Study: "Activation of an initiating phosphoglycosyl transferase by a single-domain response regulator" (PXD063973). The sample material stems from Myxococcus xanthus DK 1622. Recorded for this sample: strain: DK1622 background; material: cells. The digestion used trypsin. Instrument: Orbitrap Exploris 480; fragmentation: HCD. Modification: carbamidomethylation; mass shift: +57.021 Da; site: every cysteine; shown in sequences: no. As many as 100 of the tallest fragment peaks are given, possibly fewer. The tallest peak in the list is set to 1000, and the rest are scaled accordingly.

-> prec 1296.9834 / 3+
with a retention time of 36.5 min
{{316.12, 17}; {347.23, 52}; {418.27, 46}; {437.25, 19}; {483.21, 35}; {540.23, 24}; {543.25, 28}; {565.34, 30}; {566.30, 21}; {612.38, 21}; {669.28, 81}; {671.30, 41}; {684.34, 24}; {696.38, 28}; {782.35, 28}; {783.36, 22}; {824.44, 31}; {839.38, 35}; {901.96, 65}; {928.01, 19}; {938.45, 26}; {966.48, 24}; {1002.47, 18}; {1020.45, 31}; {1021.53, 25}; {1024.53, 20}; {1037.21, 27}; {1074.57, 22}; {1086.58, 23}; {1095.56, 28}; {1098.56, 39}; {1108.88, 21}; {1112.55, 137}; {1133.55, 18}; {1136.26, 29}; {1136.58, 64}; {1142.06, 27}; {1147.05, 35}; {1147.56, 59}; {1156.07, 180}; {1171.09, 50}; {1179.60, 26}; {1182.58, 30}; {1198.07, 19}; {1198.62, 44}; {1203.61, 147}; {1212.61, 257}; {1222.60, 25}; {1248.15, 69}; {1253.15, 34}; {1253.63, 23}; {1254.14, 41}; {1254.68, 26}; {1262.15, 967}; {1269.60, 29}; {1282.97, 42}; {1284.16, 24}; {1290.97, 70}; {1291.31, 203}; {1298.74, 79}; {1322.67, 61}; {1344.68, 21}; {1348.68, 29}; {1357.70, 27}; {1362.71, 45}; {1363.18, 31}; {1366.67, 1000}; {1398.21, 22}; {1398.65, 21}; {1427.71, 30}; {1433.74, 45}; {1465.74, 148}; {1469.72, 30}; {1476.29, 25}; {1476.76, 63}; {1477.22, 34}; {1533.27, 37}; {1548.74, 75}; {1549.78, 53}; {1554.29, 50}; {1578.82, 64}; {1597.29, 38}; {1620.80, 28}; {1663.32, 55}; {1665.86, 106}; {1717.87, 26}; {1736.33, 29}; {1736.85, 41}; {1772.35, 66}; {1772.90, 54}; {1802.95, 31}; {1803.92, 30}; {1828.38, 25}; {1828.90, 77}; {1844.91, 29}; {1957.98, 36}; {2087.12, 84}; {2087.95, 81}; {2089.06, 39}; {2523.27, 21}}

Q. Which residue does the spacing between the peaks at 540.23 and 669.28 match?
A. Delta = 129.05; match: glutamate (E) (residue mass 129.04).

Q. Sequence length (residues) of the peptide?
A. 36 residues long.

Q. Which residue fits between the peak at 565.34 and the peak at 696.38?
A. The interval measures 131.04 and matches methionine (M), residue mass 131.04.

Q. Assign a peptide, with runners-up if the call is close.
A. [Gln->pyro-Glu]-QLEEGELGVVERPEPAQIEHSLVPSSAAEQMFALSK
Assignment confidence: 0.99

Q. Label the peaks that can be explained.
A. 1366.67 -> y13+ | 1262.15 -> b23++ | 1212.61 -> b22++ | 1291.31 -> parent-NH3+++ | 1156.07 -> b21++ | 1465.74 -> y14+ | 1203.61 -> b22-H2O++ | 1112.55 -> b20++ | 1665.86 -> y16+ | 669.28 -> b6+ | 1548.74 -> b14+ | 1290.97 -> parent-H2O+++ | 901.96 -> y17++ | 1578.82 -> y15+ | 1322.67 -> b12+ | 1147.56 -> b21-NH3++ | 347.23 -> y3+ | 1171.09 -> y22++ | 1554.29 -> y29++ | 418.27 -> y4+ | 1597.29 -> b30++ | 1533.27 -> b29++ | 1957.98 -> b18+ | 1147.05 -> b21-H2O++ | 483.21 -> b4+ | 839.38 -> b8+ | 1253.15 -> b23-H2O++ | 824.44 -> y7+ | 1182.58 -> y11+ | 565.34 -> y5+ | 1269.60 -> y12+ | 1736.33 -> b32++ | 1844.91 -> b17+ | 1348.68 -> y13-H2O+ | 782.35 -> b7+ | 1095.56 -> y10+ | 696.38 -> y6+ | 938.45 -> b9+ | 1828.38 -> b34++ | 1284.16 -> y24++ | 540.23 -> b5+ | 966.48 -> y18++ | 1253.63 -> b23-NH3++ | 2523.27 -> b23+ | 1024.53 -> y9+ | 316.12 -> internal-EEG

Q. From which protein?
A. DUF2058 family protein (MXAN_1417, Q1DCE9), residues 178 to 213.

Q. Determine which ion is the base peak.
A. m/z 1366.67, ion y13+, the last 13 residues (PSSAAEQMFALSK), charge 1+.